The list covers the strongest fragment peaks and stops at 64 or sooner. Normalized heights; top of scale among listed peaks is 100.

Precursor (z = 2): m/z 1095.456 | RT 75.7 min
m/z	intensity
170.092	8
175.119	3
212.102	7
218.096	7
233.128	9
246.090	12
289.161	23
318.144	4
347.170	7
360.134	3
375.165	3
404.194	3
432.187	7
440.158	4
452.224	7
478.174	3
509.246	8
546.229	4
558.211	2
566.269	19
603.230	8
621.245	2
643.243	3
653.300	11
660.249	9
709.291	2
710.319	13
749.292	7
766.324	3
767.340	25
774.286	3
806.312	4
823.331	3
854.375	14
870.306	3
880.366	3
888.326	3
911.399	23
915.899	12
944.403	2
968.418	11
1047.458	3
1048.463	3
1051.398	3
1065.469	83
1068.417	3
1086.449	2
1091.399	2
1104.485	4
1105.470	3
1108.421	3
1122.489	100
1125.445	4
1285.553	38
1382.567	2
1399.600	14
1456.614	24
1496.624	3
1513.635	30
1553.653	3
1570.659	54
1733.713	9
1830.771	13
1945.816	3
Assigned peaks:
- 175.119: y1 +R
- 289.161: y3 +GG
- 452.224: y4 +Y
- 509.246: y5 +G
- 566.269: y6 +G
- 653.300: y7 +S
- 710.319: y8 +G
- 767.340: y9 +G
- 854.375: y10 +S
- 911.399: y11 +G
- 968.418: y12 +G
- 1065.469: y13 +P
- 1122.489: y14 +G
- 1285.553: y15 +Y
- 1399.600: y16 +N
- 1456.614: y17 +G
- 1513.635: y18 +G
- 1570.659: y19 +G
- 1733.713: y20 +Y
- 1830.771: y21 +P
- 915.899: y21^2+
- 944.403: y22^2+ +G
- 246.090: b2 +NM
- 360.134: b4 +GG
- 1068.417: b11
- 1125.445: b12 +G
- 1047.458: y13-H2O
- 1104.485: y14-H2O
- 1105.470: y14-NH3
- 1382.567: y16-NH3
- 1496.624: y18-NH3
- 1553.653: y19-NH3
- 440.158: b5-NH3
- 603.230: b6-NH3
- 660.249: b7-NH3
- 774.286: b9-NH3
- 888.326: b10-NH3
- 1051.398: b11-NH3
- 1108.421: b12-NH3
- 218.096: a2
- 1086.449: precursor-H2O^2+
- 212.102: internal GGP
- 318.144: internal GPY
- 375.165: internal GGPY
- 432.187: internal NYGP
- 546.229: internal PYGGGN
- 1048.463: y13-H2O isotope
Assignment: NMGGPYGGGNYGPGGSGGSGGYGGR, probability 0.99
Elemental formula: C90H128N30O33S
Calculated monoisotopic mass: 2188.8981 Da
Bonds covered: 22 of 24
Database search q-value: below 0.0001

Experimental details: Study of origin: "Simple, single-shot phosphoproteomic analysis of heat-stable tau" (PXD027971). The study covers Macaca mulatta and Rattus norvegicus. Experimental condition: material: dorsolateral prefrontal cortex; time: 7 years of age; age group: young; extract: heat-stable fraction, total lysate (unenriched). Protein digestion was performed with trypsin. The instrument used was Q Exactive.